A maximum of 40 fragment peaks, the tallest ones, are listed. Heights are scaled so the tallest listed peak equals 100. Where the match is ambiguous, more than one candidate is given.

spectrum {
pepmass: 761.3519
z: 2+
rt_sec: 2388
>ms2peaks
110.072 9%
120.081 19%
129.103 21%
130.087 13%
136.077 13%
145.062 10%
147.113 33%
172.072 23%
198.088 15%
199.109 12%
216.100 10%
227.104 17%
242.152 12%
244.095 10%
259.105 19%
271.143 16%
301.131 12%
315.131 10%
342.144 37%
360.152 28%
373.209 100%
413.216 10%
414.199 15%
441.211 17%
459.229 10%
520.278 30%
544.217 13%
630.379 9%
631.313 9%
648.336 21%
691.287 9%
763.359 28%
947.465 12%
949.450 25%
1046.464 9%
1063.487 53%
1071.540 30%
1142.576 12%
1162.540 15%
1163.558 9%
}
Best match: SGNTVNWDQFPEK
Probability correct: 0.99
Other candidates: n/a
Molecular formula: C67H96N18O23
Error: -0.2 ppm
Bond coverage: 10 of 12
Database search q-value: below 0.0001
Precursor neutral mass: 1520.689 Da
Residues whose order the peaks leave open: S1-G2, P11-E12
Fragment matches: imm. F 120.081, y1-H2O 129.103, y1-NH3 130.087, b2 145.062, y1 147.113, internal GN 172.072, internal NT-H2O 198.088, internal PE-CO 199.109, internal NT 216.100, internal PE 227.104, internal DQ 244.095, b3 259.105, internal NW 301.131, b4-H2O 342.144, b4 360.152, y3 373.209, b5-H2O 441.211, y4 520.278, internal NWDQ 544.217, y5-NH3 631.313, y5 648.336, y6 763.359, y7 949.450, y8-NH3 1046.464, y8 1063.487

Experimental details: The protein sample was treated with trypsin for digestion. The method of fragmentation was HCD.